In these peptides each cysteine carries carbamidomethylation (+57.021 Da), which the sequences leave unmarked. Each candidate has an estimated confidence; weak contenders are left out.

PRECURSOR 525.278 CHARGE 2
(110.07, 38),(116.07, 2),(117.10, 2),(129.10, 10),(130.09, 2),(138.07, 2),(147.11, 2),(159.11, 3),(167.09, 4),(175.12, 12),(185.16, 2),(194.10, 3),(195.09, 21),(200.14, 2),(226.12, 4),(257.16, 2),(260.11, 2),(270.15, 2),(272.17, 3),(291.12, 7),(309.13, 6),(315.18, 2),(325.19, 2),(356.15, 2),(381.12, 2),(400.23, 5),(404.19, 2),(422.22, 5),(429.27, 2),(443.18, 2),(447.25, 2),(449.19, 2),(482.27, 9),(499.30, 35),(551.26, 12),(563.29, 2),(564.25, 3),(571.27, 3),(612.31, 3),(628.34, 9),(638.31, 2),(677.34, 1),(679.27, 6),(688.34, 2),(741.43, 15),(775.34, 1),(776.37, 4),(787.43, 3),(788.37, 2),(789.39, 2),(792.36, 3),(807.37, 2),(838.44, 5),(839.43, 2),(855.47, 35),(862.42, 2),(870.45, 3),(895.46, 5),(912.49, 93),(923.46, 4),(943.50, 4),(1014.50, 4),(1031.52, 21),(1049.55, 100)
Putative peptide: HGNLEPQVR
Reliability: 99%
PTMs: none | Formula: C44H72N16O14 | Calculated mass: 1048.5414 Da | Cleavages seen: 7 of 8 | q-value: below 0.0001
Ions assigned: {"immonium H": 110.07, "a2": 167.09, "y1": 175.12, "b2": 195.09, "int PQ": 226.12, "y2-NH3": 257.16, "b3-H2O": 291.12, "b3": 309.13, "int PQV": 325.19, "b4": 422.22, "y4-NH3": 482.27, "y4": 499.30, "b5": 551.26, "y5": 628.34, "y6": 741.43, "b7": 776.37, "y7-NH3": 838.44, "y7": 855.47, "y8-NH3": 895.46, "y8": 912.49, "p": 1049.55}

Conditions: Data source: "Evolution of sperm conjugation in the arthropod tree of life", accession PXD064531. The sample: organism: Cuerna striata; material: spermatostyles (pooled from several males); extract: SDS-PAGE gel slice, in-gel tryptic digest; fraction: gel slice 2. Enzyme: trypsin. Spectra from Orbitrap Fusion Lumos.